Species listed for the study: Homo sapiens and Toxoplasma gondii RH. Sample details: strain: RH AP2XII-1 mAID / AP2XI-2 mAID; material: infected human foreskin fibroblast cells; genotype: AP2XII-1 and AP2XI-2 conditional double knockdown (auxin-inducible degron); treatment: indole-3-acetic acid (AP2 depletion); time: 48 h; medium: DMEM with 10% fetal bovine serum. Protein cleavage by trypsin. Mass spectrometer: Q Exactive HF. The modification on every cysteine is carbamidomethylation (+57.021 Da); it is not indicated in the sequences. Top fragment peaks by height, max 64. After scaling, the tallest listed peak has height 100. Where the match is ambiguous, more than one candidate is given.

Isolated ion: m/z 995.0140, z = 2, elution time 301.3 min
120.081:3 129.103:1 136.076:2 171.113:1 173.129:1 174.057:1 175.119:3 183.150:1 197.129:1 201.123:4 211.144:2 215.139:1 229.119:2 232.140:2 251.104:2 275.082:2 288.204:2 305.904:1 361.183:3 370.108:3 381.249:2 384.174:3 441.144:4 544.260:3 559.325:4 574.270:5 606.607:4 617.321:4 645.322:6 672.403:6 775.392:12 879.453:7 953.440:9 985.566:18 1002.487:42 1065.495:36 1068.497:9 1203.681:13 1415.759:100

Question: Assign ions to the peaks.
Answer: 175.119 is y1 +R, 232.140 is y2 +G, 361.183 is y3 +E, 559.325 is y5 +VV, 672.403 is y6 +L, 985.566 is y9 +DVV, 1203.681 is y11 +FA, 1415.759 is y13 +PD, 201.123 is b2 +SL, 574.270 is b5 +VNC, 173.129 is a2, 229.119 is internal VE, 275.082 is internal NC, 120.081 is immonium F

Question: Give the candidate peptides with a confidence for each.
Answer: SLVNCPDFADVVLVVEGR (almost certain)

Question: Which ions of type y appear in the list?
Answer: y1, y2, y3, y5, y6, y9, y11 and y13.